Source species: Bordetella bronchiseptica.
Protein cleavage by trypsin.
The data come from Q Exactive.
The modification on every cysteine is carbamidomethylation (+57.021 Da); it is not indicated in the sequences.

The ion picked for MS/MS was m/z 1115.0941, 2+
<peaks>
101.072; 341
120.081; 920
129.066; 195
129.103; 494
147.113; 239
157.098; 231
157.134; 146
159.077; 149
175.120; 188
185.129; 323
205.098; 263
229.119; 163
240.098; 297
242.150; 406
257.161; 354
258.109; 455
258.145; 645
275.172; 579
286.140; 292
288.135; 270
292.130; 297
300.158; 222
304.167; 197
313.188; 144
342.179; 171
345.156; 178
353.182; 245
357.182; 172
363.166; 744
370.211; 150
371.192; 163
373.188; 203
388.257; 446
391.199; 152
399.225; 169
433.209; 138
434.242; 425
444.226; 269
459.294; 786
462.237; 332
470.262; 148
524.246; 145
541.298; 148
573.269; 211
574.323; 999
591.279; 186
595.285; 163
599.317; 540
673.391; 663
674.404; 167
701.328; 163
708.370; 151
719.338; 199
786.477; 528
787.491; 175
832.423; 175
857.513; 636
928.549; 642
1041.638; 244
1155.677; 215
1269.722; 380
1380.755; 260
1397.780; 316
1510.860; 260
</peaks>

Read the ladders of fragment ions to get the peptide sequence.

The neutral mass of the precursor (m/z 1115.0941, 2+) is 2228.174 Da.

Starting from water plus a proton (19.018), the y series reads from the C-terminus:
y1 147.113: +128.095 = K
y2 275.172: +128.059 = Q
y3 388.257: +113.085 = L/I
y4 459.294: +71.037 = A
y5 574.323: +115.029 = D
y6 673.391: +99.068 = V
y7 786.477: +113.086 = L/I
y8 857.513: +71.036 = A
y9 928.549: +71.036 = A
y10 1041.638: +113.089 = L/I
y11 1155.677: +114.039 = N
y12 1269.722: +114.045 = N
y13 1397.780: +128.058 = Q
y14 1510.860: +113.080 = L/I
Between the last y ion and the whole peptide (MH+): 718.32 = a gap (residues unknown)

b series, read from the N-terminus, starting from a proton (1.007):
b2 159.077: +158.070 = a gap (could be A + S, or G + T, in either order)
b4 363.166: +204.089 = a gap (could be F + G, in either order)
b5 462.237: +99.071 = V
b6 591.279: +129.042 = E
b7 719.338: +128.059 = Q
b8 832.423: +113.085 = L/I

Reading, N- to C-terminus: <gap 158.070><gap 204.089>VEQLQNNLAALVDALQK (unresolved stretches are given as masses). I and L are not distinguished.

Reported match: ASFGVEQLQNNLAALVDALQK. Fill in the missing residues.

158.070 Da is AS, whose residues add up to 158.069.
204.089 Da is FG, whose residues add up to 204.090.
Calculated mass 2228.180 Da; observed 2228.174 Da.

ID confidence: near certain
Peak labels:
ion	m/z
immonium Q	101.072
immonium F	120.081
y1-H2O	129.103
y1	147.113
int. GV	157.098
int. LA-CO	157.134
b2	159.077
int. LA	185.129
int. FG	205.098
int. VE	229.119
int. EQ-H2O	240.098
int. QL	242.150
y2-H2O	257.161
int. EQ	258.109
y2-NH3	258.145
y2	275.172
int. GVE	286.140
b3-H2O	288.135
int. SFG	292.130
int. DAL	300.158
int. FGV	304.167
int. ALQ	313.188
int. NNL	342.179
b4-H2O	345.156
int. EQL-H2O	353.182
b4	363.166
int. QLQ	370.211
int. EQL	371.192
y3	388.257
int. SFGV	391.199
int. ALVD	399.225
int. FGVE	433.209
a5	434.242
b5-H2O	444.226
y4	459.294
b5	462.237
int. VEQL	470.262
b6-H2O	573.269
y5	574.323
b6	591.279
y6	673.391
b7-H2O	701.328
b7	719.338
y7	786.477
b8	832.423
y8	857.513
y9	928.549
y10	1041.638
y11	1155.677
y12	1269.722
y13-NH3	1380.755
y13	1397.780
y14	1510.860